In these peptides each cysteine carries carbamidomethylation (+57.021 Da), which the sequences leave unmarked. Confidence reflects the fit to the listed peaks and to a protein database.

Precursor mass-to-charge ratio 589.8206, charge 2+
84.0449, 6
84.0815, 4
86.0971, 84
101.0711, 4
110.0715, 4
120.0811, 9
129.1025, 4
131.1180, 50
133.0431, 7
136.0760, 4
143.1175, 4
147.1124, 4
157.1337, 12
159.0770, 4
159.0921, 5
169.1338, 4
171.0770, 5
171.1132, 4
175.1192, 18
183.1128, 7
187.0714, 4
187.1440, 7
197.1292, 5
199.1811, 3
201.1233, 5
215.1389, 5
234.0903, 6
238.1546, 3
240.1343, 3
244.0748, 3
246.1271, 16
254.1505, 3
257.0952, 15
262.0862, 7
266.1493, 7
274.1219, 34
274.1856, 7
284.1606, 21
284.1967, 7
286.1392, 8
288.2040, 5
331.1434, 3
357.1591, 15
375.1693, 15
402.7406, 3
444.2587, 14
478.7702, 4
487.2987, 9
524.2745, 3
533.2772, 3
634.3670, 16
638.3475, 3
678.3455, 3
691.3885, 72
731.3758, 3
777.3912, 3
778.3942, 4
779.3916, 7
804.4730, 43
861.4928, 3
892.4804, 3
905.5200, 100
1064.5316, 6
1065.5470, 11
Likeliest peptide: LCTLGFNVVR, almost certain
Modified residues: only the fixed ones
Calculated mass: 1177.6278 Da
Explained intensity: 68%
Cleavages seen: 8 of 9
Neutral mass: 1177.627 Da
Residues the ladder does not order: N7-V8
Annotated peaks: {"imm L/I": 86.0971, "imm F": 120.0811, "imm C(cam)": 133.0431, "int LG-CO": 143.1175, "int LG": 171.1132, "y1": 175.1192, "int TL-CO": 187.1440, "int TL-H2O": 197.1292, "int TL": 215.1389, "int CT-CO": 234.0903, "int CT-H2O": 244.0748, "a2": 246.1271, "int CT": 262.0862, "b2": 274.1219, "y2": 274.1856, "b3-H2O": 357.1591, "b3": 375.1693, "y7^2": 402.7406, "y8-H2O^2": 444.2587, "y4": 487.2987, "y9-H2O^2": 524.2745, "y9^2": 533.2772, "y5": 634.3670, "y6": 691.3885, "y7": 804.4730, "y8": 905.5200, "y9": 1065.5470}

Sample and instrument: The sample was sourced from Methylocystis hydrogenophila. The proteins underwent trypsin digestion. Instrument | Q Exactive.